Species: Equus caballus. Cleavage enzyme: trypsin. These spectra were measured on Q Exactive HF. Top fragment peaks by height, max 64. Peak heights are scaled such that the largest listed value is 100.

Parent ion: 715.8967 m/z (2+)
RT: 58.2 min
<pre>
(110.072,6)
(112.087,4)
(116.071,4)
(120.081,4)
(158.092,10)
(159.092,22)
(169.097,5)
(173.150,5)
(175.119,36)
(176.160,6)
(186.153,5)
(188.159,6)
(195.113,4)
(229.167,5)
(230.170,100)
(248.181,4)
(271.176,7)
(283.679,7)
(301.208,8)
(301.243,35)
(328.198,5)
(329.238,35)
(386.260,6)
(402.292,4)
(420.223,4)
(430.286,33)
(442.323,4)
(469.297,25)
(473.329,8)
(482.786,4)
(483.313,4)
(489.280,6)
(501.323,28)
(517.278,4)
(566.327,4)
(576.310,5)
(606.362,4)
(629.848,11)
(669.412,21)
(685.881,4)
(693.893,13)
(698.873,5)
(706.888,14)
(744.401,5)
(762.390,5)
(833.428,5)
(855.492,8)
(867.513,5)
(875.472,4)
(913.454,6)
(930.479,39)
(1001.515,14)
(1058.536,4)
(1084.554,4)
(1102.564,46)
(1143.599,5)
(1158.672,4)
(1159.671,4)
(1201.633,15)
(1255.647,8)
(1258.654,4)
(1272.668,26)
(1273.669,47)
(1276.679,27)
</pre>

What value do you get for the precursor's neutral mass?
1429.779 Da, which is the difference m/z − 1.00728 multiplied by 2.

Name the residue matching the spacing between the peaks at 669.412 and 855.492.
The spacing comes out at 186.080. That corresponds to tryptophan (W), residue mass 186.079.

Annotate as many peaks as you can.
230.17 is tag ion | 1102.56 is y11 | 930.48 is y9 | 175.12 is y1 | 329.24 is b1 | 301.24 is a1 | 430.29 is b2 | 501.32 is b3 | 159.09 is immonium W | 669.41 is b5 | 1001.52 is y10 | 158.09 is y1-NH3 | 855.49 is b6 | 473.33 is a3 | 271.18 is y2-NH3 | 913.45 is y9-NH3 | 489.28 is y5 | 1143.60 is b10 | 833.43 is y8 | 576.31 is y6 | 328.20 is y3-NH3 | 762.39 is y7 | 169.10 is int. AP | 402.29 is a2 | 1084.55 is y11-H2O | 112.09 is immonium R-NH3 | 483.31 is b3-H2O

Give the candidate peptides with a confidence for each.
(tmt)-VTAPAWSGSGLR
Reliability: 99%
Other candidates: none